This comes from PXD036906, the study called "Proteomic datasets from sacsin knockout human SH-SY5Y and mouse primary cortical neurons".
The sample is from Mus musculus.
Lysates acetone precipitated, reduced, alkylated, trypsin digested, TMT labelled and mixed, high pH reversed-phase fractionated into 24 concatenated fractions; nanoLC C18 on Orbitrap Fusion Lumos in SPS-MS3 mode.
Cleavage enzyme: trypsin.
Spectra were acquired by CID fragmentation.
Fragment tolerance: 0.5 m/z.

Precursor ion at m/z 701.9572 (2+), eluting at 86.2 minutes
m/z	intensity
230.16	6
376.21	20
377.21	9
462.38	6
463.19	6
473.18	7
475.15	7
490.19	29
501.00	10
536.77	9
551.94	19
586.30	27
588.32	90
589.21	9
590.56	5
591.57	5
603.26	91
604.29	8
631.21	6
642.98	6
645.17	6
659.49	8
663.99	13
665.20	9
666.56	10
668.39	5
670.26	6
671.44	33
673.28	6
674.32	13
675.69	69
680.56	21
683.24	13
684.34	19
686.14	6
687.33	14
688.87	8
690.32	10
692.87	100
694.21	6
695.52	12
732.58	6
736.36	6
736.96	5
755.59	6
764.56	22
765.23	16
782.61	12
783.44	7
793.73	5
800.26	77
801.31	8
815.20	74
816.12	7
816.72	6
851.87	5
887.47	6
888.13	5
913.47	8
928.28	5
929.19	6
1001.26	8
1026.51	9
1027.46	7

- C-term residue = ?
  Lysine, K.

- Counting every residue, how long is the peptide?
  A total of 8 residues.

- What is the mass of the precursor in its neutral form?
  In daltons, 1401.900, from (m/z − 1.00728) × 2.

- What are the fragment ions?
  y1 376.21; b2-NH3 473.18; y2 475.15; b2 490.19; b3-NH3 586.30; y3 588.32; y3 iso1 589.21; b3 603.26; b3 iso1 604.29; prec-H2O^2 692.87; y5 800.26; y5 iso1 801.31; y6 913.47; y7 1026.51

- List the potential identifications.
  1) [+229.1629]-FIIPDIVK[+229.1629] - 98%

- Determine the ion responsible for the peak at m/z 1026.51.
  At m/z 1026.51 the ion is y7, which denotes the last 7 residues (IIPDIVK), charge 1+.

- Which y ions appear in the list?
  y1, y2, y3, y5, y6 and y7.

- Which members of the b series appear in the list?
  b2 and b3.